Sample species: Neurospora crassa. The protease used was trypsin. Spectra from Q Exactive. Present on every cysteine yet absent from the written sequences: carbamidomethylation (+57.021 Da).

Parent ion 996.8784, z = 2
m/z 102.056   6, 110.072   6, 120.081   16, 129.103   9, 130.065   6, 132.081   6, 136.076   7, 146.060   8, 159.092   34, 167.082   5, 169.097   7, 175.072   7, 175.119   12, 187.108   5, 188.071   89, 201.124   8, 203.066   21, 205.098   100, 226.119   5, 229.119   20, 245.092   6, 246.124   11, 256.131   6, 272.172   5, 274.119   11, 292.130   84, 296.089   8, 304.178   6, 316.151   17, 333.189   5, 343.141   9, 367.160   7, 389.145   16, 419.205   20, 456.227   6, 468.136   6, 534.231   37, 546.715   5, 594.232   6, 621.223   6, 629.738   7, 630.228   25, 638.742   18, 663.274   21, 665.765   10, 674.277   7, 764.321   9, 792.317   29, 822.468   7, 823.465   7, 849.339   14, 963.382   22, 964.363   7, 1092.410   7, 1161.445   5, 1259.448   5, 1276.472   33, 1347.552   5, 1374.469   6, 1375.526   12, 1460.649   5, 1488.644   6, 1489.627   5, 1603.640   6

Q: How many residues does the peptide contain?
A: 16 residues in total.

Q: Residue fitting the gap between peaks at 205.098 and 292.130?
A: The gap comes to 87.032. The residue that fits is serine (S), residue mass 87.032.

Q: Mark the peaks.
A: y1+ (205.098), y2+ (292.130), b2+ (304.178), b3+ (419.205), b4+ (534.231), b5+ (663.274), b6+ (792.317), b7+ (849.339), b8+ (963.382), b9++ (546.715), y2-H2O+ (274.119), y3-H2O+ (389.145), b10-H3PO4+ (1161.445), b11-H3PO4+ (1276.472), b11-H3PO4++ (638.742), b14-H3PO4+ (1603.640), a6+ (764.321), internal DS-CO (175.072), internal LD-CO (201.124), internal DS (203.066), internal LD (229.119), internal LDS (316.151), E immonium (102.056), F immonium (120.081), W immonium (159.092)

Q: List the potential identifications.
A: RFDDEEGNES[Phospho]DVLDSW (99%)

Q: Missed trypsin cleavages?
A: 1 in total, after R1.

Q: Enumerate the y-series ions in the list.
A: y1 and y2.